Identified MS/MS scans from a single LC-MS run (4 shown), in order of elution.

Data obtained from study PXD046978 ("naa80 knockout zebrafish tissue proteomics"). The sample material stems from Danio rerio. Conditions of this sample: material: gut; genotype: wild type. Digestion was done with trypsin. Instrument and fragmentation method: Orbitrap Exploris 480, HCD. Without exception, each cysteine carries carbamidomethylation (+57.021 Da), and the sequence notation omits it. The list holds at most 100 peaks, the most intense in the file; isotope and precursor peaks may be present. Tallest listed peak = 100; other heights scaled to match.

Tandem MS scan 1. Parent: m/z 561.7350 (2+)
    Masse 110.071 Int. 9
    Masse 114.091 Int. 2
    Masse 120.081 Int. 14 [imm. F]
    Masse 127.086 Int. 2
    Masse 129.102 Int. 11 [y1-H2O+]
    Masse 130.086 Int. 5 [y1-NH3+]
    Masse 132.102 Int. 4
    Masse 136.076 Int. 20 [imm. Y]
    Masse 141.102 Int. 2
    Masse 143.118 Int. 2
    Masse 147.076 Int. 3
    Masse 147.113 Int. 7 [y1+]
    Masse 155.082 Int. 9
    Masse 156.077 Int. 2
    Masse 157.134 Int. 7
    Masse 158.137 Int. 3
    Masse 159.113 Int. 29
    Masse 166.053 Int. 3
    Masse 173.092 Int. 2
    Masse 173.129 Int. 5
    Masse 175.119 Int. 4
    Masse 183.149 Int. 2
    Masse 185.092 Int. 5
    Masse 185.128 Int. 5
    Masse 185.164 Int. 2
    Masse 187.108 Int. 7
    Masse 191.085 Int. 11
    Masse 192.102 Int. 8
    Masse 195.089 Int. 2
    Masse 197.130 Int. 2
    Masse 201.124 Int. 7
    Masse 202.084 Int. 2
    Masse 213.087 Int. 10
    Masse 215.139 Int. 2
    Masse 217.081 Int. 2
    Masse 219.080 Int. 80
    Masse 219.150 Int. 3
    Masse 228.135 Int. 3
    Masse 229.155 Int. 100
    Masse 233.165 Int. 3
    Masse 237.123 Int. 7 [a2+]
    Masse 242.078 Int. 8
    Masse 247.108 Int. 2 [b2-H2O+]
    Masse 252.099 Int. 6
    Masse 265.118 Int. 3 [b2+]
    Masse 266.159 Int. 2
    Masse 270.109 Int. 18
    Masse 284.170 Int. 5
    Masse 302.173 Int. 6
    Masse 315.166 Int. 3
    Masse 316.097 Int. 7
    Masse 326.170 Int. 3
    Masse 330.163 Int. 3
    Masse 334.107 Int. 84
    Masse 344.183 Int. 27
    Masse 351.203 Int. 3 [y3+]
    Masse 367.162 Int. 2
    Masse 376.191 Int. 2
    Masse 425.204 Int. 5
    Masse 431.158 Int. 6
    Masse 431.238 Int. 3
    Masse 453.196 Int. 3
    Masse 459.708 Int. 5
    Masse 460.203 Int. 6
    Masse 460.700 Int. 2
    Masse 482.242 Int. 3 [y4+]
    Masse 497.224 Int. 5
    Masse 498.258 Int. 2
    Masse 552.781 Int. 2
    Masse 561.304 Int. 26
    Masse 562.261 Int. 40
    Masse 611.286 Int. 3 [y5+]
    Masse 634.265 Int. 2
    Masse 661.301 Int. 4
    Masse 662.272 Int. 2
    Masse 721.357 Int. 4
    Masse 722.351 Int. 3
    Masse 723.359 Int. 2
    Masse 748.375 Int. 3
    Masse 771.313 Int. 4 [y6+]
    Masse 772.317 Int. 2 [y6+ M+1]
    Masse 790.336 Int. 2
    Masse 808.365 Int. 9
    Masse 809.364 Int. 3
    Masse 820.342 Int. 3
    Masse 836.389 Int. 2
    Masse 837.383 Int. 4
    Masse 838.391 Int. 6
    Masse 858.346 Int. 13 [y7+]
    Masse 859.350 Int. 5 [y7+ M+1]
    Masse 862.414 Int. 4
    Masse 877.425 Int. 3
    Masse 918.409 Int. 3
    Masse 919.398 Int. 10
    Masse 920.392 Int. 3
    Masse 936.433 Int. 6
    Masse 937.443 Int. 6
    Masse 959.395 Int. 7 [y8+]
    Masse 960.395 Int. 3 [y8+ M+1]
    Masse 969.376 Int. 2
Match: YTSCEMGFK, high
Mods: only the fixed ones | Error: +2.9 ppm | Source protein: Cytosolic purine 5'-nucleotidase (nt5c2a, A0A8M2B3I7) | Position in protein: 191-199

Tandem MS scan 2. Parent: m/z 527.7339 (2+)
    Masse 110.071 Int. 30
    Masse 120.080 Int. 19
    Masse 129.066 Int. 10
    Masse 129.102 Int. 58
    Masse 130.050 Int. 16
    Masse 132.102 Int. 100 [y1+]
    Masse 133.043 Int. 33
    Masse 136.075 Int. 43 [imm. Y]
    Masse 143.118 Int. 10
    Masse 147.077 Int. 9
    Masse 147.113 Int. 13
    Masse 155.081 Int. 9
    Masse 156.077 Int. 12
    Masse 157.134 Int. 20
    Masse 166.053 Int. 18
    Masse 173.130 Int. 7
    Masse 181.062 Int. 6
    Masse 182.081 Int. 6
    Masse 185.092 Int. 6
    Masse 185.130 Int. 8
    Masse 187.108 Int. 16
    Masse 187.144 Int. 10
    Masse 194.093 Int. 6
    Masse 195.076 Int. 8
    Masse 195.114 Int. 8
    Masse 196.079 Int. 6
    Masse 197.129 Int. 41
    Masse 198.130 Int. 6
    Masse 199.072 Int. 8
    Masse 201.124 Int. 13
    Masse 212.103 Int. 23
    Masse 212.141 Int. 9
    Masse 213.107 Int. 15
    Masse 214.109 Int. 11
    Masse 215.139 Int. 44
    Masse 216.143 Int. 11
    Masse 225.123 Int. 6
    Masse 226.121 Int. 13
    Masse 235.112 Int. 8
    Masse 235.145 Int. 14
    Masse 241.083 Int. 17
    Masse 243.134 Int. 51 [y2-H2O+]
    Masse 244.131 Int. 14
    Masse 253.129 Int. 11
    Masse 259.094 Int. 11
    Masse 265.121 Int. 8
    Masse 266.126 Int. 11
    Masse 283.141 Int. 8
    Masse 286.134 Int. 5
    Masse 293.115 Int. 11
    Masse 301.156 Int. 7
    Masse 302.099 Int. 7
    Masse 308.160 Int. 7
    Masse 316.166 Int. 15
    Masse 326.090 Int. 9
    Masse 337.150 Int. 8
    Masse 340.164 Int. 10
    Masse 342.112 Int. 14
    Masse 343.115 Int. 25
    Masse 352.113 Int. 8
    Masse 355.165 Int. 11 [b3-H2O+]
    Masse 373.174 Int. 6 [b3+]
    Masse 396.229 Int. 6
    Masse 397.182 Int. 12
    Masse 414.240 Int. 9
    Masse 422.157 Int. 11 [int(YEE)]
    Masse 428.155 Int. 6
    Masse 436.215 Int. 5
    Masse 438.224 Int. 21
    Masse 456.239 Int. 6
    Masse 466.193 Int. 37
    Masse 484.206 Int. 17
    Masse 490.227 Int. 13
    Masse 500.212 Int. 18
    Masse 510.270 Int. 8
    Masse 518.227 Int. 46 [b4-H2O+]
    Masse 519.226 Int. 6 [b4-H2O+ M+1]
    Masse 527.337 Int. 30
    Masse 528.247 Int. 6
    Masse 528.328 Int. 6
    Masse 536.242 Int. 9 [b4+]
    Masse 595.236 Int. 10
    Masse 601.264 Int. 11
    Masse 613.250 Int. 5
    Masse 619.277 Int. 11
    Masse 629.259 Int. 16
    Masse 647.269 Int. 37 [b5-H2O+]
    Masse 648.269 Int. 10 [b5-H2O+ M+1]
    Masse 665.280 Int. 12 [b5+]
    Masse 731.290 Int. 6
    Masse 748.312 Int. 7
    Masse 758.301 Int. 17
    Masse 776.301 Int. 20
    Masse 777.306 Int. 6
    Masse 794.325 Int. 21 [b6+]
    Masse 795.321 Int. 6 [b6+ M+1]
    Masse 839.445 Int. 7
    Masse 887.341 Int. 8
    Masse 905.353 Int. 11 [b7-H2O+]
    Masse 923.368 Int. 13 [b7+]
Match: EDKYEEEI, high
Mods: none | Error: +2.9 ppm

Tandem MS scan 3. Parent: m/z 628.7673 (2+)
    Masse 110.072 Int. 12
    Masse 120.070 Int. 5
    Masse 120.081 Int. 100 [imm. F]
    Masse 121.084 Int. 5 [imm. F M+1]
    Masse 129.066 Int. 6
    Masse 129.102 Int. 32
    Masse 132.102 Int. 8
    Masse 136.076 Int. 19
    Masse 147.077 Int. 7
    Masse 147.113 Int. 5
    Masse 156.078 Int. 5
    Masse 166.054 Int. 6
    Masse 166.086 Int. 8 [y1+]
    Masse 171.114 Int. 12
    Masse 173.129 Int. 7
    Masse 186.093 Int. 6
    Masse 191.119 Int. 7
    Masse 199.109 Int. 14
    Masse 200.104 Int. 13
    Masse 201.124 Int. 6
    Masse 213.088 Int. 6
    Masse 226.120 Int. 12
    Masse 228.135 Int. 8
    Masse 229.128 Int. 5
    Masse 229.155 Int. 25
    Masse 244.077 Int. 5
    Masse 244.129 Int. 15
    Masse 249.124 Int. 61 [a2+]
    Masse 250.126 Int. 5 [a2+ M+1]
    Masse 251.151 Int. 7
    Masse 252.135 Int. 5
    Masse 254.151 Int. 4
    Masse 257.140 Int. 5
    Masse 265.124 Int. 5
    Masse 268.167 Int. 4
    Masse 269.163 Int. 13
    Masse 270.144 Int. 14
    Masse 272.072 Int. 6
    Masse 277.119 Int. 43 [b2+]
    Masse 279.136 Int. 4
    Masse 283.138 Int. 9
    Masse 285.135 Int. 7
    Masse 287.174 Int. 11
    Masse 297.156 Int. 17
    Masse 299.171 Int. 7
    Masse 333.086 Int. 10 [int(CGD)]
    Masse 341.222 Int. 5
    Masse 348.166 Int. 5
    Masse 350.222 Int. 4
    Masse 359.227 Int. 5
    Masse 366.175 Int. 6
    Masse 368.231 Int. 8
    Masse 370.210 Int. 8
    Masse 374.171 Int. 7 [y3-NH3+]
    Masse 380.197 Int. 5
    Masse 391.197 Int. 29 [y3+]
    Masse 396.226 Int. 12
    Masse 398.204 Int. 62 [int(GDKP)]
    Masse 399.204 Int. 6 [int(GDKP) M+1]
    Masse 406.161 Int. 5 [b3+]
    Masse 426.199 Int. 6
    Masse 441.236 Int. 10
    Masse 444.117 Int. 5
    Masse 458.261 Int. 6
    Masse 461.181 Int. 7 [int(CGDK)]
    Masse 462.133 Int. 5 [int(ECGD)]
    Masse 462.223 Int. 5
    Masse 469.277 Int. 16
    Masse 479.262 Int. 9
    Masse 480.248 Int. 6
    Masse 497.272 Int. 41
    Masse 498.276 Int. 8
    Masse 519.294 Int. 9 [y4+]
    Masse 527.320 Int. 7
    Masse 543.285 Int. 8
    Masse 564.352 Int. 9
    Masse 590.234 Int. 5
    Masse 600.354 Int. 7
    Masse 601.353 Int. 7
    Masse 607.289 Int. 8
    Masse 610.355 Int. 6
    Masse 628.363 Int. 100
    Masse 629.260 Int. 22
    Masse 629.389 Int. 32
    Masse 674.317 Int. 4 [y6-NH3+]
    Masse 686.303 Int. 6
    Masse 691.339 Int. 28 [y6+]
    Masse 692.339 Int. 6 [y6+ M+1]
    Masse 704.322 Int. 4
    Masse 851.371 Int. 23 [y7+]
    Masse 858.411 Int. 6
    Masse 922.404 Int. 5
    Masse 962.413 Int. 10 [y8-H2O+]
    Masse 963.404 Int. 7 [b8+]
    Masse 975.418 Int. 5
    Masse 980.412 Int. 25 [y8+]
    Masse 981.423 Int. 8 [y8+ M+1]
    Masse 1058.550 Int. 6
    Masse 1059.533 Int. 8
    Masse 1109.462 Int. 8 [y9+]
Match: FEECGDKPQF, very high
Mods: only the fixed ones | Error: +1.7 ppm | Source protein: Sodium/potassium-transporting ATPase subunit beta (atp1b1a, Q6NYH5) | Position in protein: 122-131

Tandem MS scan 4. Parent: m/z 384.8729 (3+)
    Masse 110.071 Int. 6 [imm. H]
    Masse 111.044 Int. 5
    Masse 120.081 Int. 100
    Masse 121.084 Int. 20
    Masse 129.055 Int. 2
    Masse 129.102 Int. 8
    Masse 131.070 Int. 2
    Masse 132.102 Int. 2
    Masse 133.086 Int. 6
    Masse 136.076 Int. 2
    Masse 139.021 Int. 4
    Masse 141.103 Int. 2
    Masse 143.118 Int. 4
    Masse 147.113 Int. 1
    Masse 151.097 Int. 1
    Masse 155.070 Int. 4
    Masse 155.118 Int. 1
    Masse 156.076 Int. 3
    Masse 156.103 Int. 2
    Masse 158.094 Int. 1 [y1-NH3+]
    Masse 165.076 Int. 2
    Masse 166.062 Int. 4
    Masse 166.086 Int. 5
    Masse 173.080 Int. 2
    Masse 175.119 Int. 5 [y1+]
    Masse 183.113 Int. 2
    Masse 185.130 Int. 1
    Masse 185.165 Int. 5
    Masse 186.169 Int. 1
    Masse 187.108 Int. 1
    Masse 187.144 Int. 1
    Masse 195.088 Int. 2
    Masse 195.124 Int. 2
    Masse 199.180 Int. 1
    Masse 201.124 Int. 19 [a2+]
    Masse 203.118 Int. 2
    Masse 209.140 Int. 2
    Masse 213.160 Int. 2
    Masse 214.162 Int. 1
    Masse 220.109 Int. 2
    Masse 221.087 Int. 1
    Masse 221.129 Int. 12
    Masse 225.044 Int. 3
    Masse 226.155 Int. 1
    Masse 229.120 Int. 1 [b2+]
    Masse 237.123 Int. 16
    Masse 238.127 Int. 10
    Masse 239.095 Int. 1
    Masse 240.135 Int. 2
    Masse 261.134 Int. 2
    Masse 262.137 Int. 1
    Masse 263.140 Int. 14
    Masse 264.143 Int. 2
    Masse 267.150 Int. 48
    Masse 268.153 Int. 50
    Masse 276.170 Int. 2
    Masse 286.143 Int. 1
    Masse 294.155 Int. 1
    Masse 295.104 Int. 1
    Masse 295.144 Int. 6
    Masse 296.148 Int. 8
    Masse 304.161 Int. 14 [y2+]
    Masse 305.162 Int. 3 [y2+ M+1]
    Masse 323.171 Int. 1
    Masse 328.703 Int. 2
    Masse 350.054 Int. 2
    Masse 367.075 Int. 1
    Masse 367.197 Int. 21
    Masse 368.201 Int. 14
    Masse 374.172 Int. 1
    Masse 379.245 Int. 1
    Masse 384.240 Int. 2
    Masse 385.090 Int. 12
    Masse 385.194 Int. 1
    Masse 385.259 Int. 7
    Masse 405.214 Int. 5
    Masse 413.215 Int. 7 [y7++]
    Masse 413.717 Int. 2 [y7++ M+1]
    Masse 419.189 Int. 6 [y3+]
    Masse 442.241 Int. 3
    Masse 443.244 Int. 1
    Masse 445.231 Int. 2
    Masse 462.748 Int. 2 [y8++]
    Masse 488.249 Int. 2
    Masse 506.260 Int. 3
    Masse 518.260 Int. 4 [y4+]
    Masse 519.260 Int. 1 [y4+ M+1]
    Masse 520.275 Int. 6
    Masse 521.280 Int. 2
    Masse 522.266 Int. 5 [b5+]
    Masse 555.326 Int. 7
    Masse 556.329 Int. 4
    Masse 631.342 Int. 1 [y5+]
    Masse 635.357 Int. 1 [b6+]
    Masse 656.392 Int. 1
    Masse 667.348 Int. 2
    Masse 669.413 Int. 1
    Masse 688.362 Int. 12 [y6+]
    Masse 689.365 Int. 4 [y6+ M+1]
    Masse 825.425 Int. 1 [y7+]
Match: DIVHGIVDER, very high
Mods: none | Error: +2.9 ppm | Source protein: Propionyl-CoA carboxylase beta chain, mitochondrial (pccb, Q6NWC8) | Position in protein: 334-343